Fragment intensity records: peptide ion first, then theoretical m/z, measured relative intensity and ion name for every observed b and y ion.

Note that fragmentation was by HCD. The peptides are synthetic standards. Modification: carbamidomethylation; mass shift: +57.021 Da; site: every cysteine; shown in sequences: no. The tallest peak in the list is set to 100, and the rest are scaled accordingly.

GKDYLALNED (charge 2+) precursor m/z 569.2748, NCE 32
{134.0448, 58} y1 | {186.1237, 35} b2 | {263.0874, 30} y2 | {301.1506, 37} b3 | {377.1303, 44} y3
{464.2140, 38} b4 | {490.2144, 17} y4 | {561.2515, 15} y5 | {577.2980, 56} b5 | {648.3351, 100} b6
{761.4192, 73} b7 | {875.4622, 34} b8

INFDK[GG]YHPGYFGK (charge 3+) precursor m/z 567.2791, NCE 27
{147.1128, 4} y1 | {204.1343, 6} y2 | {228.1343, 29} b2 | {334.6738, 5} y6²⁺ | {351.2027, 5} y3
{375.2027, 3} b3 | {403.2032, 3} y7²⁺ | {484.7349, 2} y8²⁺ | {516.7485, 2} b7²⁺ | {571.2875, 3} y5
{605.8038, 15} y9²⁺ | {663.3173, 27} y10²⁺ | {668.3402, 40} y6 | {736.8515, 100} y11²⁺ | {777.3622, 5} b12²⁺
{793.8730, 92} y12²⁺ | {968.4625, 7} y8 | {1325.6273, 1} y10

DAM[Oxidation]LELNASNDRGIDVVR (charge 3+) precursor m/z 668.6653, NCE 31
{175.1190, 18} y1 | {187.0713, 7} b2 | {334.1067, 50} b3 | {373.2558, 25} y3 | {407.7483, 14} y7²⁺
{447.1908, 2} b4 | {565.7993, 11} y10²⁺ | {576.2334, 3} b5 | {601.3178, 18} y11²⁺ | {658.3393, 48} y12²⁺
{714.8813, 88} y13²⁺ | {779.4026, 100} y14²⁺ | {835.9446, 91} y15²⁺ | {909.4623, 8} y16²⁺